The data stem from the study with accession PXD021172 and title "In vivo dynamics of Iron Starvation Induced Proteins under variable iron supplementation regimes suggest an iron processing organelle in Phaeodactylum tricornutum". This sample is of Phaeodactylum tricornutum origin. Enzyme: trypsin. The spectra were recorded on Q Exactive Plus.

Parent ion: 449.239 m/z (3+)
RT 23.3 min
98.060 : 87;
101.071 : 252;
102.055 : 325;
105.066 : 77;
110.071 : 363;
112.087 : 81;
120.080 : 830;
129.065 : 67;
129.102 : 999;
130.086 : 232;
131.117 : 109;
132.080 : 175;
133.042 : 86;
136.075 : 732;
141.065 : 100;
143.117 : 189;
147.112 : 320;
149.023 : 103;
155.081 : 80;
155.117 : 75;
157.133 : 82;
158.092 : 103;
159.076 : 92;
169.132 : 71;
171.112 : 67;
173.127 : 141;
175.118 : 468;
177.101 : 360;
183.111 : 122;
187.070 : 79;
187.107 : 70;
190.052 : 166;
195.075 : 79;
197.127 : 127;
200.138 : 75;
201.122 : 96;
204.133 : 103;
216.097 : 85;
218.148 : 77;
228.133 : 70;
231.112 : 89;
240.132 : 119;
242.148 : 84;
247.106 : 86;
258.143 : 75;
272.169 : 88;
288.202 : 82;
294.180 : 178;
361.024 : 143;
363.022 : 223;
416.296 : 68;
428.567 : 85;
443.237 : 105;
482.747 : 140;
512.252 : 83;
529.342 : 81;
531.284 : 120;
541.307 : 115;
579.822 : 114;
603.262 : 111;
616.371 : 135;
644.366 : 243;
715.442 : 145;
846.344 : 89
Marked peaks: 175.118 is y1 +R | 288.202 is y2 +I | 531.284 is y4 +EN | 644.366 is y5 +L | 158.092 is b3++ +RTG | 443.237 is b4 +Q | 603.262 is b5 +C(+57.02) | 101.071 is immonium Q | 102.055 is immonium E | 112.087 is immonium R-NH3 | 133.042 is immonium C(cam)
Suggested sequence: RTGQC(+57.02)VLENIR, 90%
Elemental formula: C54H96N20O18S
Matched intensity: 19%
Protein match: CSD domain-containing protein (PHATRDRAFT_46078, B7FZZ4)
Protein positions: 894-904
Precursor neutral mass: 1344.695 Da